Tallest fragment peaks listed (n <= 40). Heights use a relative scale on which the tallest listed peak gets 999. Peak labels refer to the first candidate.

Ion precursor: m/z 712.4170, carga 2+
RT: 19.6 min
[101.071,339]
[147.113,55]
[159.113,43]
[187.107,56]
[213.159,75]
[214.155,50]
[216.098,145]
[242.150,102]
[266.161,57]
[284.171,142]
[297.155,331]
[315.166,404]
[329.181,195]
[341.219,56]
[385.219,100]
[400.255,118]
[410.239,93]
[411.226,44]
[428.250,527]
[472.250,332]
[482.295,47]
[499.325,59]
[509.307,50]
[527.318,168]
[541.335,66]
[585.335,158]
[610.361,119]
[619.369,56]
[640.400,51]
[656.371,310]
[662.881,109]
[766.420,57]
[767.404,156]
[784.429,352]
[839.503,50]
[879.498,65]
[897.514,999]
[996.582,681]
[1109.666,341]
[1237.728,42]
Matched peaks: 147.113 y1 | 284.171 y2 | 385.219 y3 | 472.250 y4 | 585.335 y5 | 656.371 y6 | 784.429 y7 | 897.514 y8 | 996.582 y9 | 1109.666 y10 | 1237.728 y11 | 619.369 y11^2+ | 662.881 y12^2+ | 187.107 b2 | 315.166 b3 | 428.250 b4 | 527.318 b5 | 640.400 b6 | 839.503 b8 | 266.161 y2-H2O | 766.420 y7-H2O | 767.404 y7-NH3 | 879.498 y8-H2O | 610.361 y11-H2O^2+ | 297.155 b3-H2O | 410.239 b4-H2O | 411.226 b4-NH3 | 509.307 b5-H2O | 159.113 a2 | 400.255 a4 | 499.325 a5 | 213.159 internal-LV | 214.155 internal-QL-CO | 216.098 internal-SQ | 242.150 internal-QL | 329.181 internal-SQL | 341.219 internal-QLV | 101.071 Imm-Q
Top hit: VSQLVLQAISTHK
Reliability: almost certain
Mods: none
Elemental formula: C63H110N18O19
Calculated monoisotopic mass: 1422.8195 Da
Precursor error: -0.0 ppm
Intensity explained: 98%
Backbone bonds with an ion: 12 of 12
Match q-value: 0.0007
Species: Homo sapiens
Residues whose order the peaks leave open: none

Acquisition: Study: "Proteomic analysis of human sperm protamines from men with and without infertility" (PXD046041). The sample originates from Homo sapiens. Experimental condition: material: sperm; extract: acid-extracted protamines, gel bands of protamine 1 and 2. Digestion was done with trypsin. The data come from Orbitrap Fusion Lumos.